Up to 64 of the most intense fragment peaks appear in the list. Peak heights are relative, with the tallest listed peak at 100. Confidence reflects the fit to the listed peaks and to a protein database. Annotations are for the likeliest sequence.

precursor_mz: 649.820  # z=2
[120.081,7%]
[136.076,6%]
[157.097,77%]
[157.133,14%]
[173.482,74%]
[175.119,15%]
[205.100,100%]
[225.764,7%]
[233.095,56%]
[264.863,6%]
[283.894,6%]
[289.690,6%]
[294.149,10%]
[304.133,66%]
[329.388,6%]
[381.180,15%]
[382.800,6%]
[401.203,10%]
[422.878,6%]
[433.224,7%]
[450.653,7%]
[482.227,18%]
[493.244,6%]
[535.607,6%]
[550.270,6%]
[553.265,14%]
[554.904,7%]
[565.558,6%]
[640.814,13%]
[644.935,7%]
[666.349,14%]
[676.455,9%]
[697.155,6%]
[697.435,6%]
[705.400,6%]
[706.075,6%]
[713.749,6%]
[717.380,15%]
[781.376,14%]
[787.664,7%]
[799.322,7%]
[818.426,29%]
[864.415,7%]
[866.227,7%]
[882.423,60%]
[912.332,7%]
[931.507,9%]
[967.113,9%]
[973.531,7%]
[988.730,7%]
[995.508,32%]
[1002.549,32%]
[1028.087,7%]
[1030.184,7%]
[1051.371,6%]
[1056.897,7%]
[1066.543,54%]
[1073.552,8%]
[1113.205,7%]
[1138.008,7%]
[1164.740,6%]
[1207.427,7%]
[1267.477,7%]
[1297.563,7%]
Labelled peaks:
y(2) 294.149
y(3) 381.180
y(4) 482.227
y(5) 553.265
y(6) 666.349
y(7) 781.376
y(8) 882.423
y(9) 995.508
y(10) 1066.543
b(2) 233.095
b(3) 304.133
y(7)-CH4SO 717.380
y(8)-CH4SO 818.426
y(8)-H2O 864.415
y(9)-CH4SO 931.507
y(10)-CH4SO 1002.549
a(2) 205.100
prec-H2O(2+) 640.814
ALTD internal 401.203
Shortlist:
1. TMALTDLATSM(+15.99)K, almost certain, 99%
Mods: oxidation on M11; Formula: C53H95N13O20S2; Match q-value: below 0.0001; Protein: Aminotransferase class I/classII large domain-containing protein (CHLRE_02g147302v5, A0A2K3E3U1); Protein's organism: Chlamydomonas reinhardtii; Precursor neutral mass: 1297.625 Da

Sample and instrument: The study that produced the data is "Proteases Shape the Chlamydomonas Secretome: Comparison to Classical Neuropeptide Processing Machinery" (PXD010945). Species sampled: Chlamydomonas reinhardtii. Recorded for this sample: material: soluble secretome of mating gametes; extract: SDS-PAGE gel slice, tryptic digest. Digestion of the proteins employed trypsin. These are HCD spectra acquired on Orbitrap Fusion.